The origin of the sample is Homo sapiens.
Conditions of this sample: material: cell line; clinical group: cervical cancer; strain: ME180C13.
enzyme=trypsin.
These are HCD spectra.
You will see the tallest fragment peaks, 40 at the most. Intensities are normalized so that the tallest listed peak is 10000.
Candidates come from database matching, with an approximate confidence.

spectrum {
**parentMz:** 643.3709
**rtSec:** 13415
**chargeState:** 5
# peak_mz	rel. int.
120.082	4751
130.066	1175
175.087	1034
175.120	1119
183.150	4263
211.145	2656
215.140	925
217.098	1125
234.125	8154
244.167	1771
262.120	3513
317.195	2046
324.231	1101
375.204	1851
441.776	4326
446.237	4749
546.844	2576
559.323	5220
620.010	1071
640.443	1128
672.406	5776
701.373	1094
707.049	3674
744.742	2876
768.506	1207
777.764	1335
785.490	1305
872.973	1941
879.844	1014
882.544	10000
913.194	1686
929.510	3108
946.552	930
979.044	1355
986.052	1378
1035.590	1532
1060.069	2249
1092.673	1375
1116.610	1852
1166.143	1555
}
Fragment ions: y1 +R at 175.120 | y3 +AA at 317.195 | y4 +E at 446.237 | y5 +I at 559.323 | y6 +L at 672.406 | y7 +I at 785.490 | y8 +P at 882.544 | y8^2 at 441.776 | y17^2 at 946.552 | y25^3 at 913.194 | b2 +NF at 262.120 | b3 +L at 375.204 | b19^2 at 1060.069 | b19^3 at 707.049 | b20^2 +L at 1116.610 | b20^3 at 744.742 | b21^2 +V at 1166.143 | b21^3 at 777.764 | a2 at 234.125 | internal-PI-28 at 183.150 | internal-PI at 211.145 | internal-LT at 215.140 | internal-PIL at 324.231 | immonium F at 120.082
Top candidate: NFLTTAIRPHGIFGPRDPQLVPILIEAAR
Certainty: 0.90
Modified residues: none | Calculated monoisotopic mass: 3211.7982 Da | Precursor mass error: +6.2 ppm | Intensity explained: 77% | Bonds covered: 13 of 28 | Protein match: Sterol-4-alpha-carboxylate 3-dehydrogenase, decarboxylating (NSDHL, Q15738) | Residues: 192-220 | Protein's organism: Homo sapiens | Observed mass: 3211.818 Da